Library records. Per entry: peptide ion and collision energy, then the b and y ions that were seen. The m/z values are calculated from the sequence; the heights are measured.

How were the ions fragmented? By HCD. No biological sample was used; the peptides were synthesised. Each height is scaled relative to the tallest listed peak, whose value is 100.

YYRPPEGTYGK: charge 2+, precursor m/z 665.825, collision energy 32
147.1128 50 y1
204.1343 100 y2
327.1339 21 b2
367.1976 55 y3
468.2453 7 y4
483.2350 68 b3
502.7616 9 y9++
525.2667 20 y5
584.2933 7 y10++
592.7722 6 b10++
806.3832 30 b6
848.4149 76 y8
863.4046 22 b7
964.4523 72 b8
1004.5160 18 y9
1127.5156 45 b9
1167.5793 8 y10
1184.5371 48 b10

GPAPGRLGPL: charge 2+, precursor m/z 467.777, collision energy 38
155.0815 63 b2
226.1186 9 b3
229.1547 8 y2
286.1761 2 y3
355.2214 18 y7++
555.3613 2 y5
612.3828 20 y6
706.3995 2 b8
709.4355 100 y7
780.4727 28 y8

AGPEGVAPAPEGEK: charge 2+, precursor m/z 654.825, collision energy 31
129.0659 1 b2
147.1128 4 y1
226.1186 12 b3
333.1768 10 y3
355.1612 19 b4
364.1847 2 y7++
412.1827 15 b5
462.2195 2 y4
511.2511 34 b6
559.2722 51 y5
582.2882 25 b7
590.7958 63 y12++
619.3066 6 y13++
630.3093 7 y6
679.3409 1 b8
727.3621 100 y7
750.3781 3 b9
798.3992 82 y8
897.4677 13 y9
954.4891 37 y10
1083.5317 8 y11

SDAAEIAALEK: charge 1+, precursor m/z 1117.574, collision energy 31
147.1128 9 y1
274.1034 30 b3
276.1554 19 y2
345.1405 39 b4
389.2395 28 y3
460.2766 65 y4
474.1831 100 b5
531.3137 84 y5
587.2672 53 b6
644.3978 34 y6
658.3043 74 b7
729.3414 90 b8
773.4404 10 y7
842.4254 25 b9
844.4775 6 y8
915.5146 22 y9
971.4680 7 b10

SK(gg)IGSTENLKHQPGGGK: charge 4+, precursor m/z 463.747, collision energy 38
147.1128 8 y1
204.1343 10 y2
208.1186 9 y5++
261.1557 15 y3
272.1479 4 y6++
318.1772 31 y4
330.1772 15 b2
340.6774 8 y7++
404.7249 6 y8++
415.2299 100 y5
422.5581 1 y12+++
443.2613 11 b3
461.2669 6 y9++
500.2827 4 b4
518.2883 12 y10++
543.2885 9 y6
569.2921 4 b16+++
582.8096 7 y11++
587.3148 5 b5
633.3335 8 y12++
676.8495 4 y13++
680.3475 26 y7
688.3624 4 b6
705.3602 20 y14++
761.9023 1 y15++
808.4424 11 y8
817.4050 1 b7
921.5265 3 y9
1035.5695 2 y10

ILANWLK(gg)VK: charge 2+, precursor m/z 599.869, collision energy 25
147.1128 9 y1
227.1754 47 b2
246.1812 8 y2
298.2125 12 b3
394.2449 1 y5++
412.2554 6 b4
451.2664 4 y6++
486.7849 18 y7++
488.3191 16 y3
543.3269 20 y8++
598.3348 7 b5
601.4032 28 y4
711.4188 3 b6
787.4825 21 y5
901.5254 32 y6
953.5567 4 b7
972.5625 100 y7
1052.6251 5 b8
1085.6466 12 y8

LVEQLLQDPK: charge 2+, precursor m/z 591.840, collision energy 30
147.1128 7 y1
213.1598 58 b2
244.1656 89 y2
342.2024 14 b3
359.1925 20 y3
421.2425 6 y7++
470.2609 20 b4
485.7638 5 y8++
487.2511 26 y4
535.2980 4 y9++
583.3450 15 b5
600.3351 51 y5
696.4291 4 b6
713.4192 43 y6
841.4778 30 y7
970.5204 100 y8
1069.5887 11 y9

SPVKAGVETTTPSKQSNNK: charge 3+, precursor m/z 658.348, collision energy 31
147.1128 9 y1
185.0921 37 b2
261.1557 8 y2
284.1605 21 b3
320.1949 1 b7++
359.6957 1 y6++
375.1987 4 y3
384.7162 7 b8++
403.2118 2 y7++
412.2554 11 b4
435.2400 9 b9++
451.7382 68 y8++
462.2307 11 y4
483.2926 13 b5
485.7638 4 b10++
502.2620 15 y9++
540.3140 4 b6
552.7858 2 y10++
590.2892 12 y5
603.3097 9 y11++
639.3824 11 b7
667.8309 8 y12++
717.3652 3 y13++
718.3842 8 y6
745.8759 26 y14++
768.4250 18 b8
781.3945 41 y15++
805.4163 15 y7
845.4420 42 y16++
856.9443 3 b17++
869.4727 11 b9
894.9761 15 y17++
902.4690 100 y8
913.9658 2 b18++
970.5204 8 b10
1003.5167 15 y9
1071.5681 9 b11
1104.5643 6 y10
1205.6121 3 y11

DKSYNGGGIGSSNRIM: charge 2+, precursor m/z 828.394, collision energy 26
244.1292 67 b2
697.3264 67 b14++
753.8684 100 b15++
764.3719 100 y7
770.8805 100 y15++
991.4990 33 y10
1048.5204 100 y11
1162.5634 67 y12
1412.6587 33 y14

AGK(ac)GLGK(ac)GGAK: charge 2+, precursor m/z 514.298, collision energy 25
129.0659 2 b2
147.1128 4 y1
218.1499 2 y2
275.1714 2 y3
299.1714 54 b3
332.1928 14 y4
356.1928 12 b4
450.2691 59 y9++
469.2769 16 b5
478.7798 22 y10++
502.2984 5 y5
526.2984 2 b6
559.3198 54 y6
672.4039 18 y7
696.4039 6 b7
729.4254 100 y8
753.4254 1 b8
810.4468 1 b9
881.4839 4 b10
899.5309 3 y9

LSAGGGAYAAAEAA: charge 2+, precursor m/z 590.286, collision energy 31
161.0921 100 y2
201.1234 33 b2
329.1819 4 b4
386.2034 6 b5
503.2460 5 y6
514.2620 15 b7
677.3253 36 b8
748.3624 80 b9
819.3995 84 b10
1019.4792 26 b12

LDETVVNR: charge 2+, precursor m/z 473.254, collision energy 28
175.1190 6 y1
229.1183 40 b2
244.1530 1 y4++
289.1619 10 y2
358.1609 7 b3
359.1981 8 y6++
388.2303 28 y3
459.2086 4 b4
487.2987 26 y4
588.3464 37 y5
717.3890 100 y6
832.4159 46 y7

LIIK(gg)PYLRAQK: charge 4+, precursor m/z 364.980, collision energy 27
147.1128 7 y1
227.1754 26 b2
291.7023 2 b4++
292.5081 2 y7+++
308.2005 2 y5++
340.2595 1 b3
373.2207 2 y8+++
389.7321 6 y6++
410.9154 20 y9+++
438.2585 100 y7++
448.6101 3 y10+++
502.3096 15 y4
559.3275 25 y8++
615.3937 20 y5
615.8695 3 y9++
778.4570 20 y6
875.5098 27 y7

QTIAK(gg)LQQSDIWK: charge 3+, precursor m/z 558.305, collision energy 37
147.1128 43 y1
230.1135 13 b2
333.1921 100 y2
343.1976 4 b3
385.2320 1 b6++
446.2762 29 y3
561.3031 18 y4
648.3351 48 y5
656.3726 2 b5
776.3937 37 y6
904.4523 18 y7
1017.5364 18 y8
1330.7114 2 y10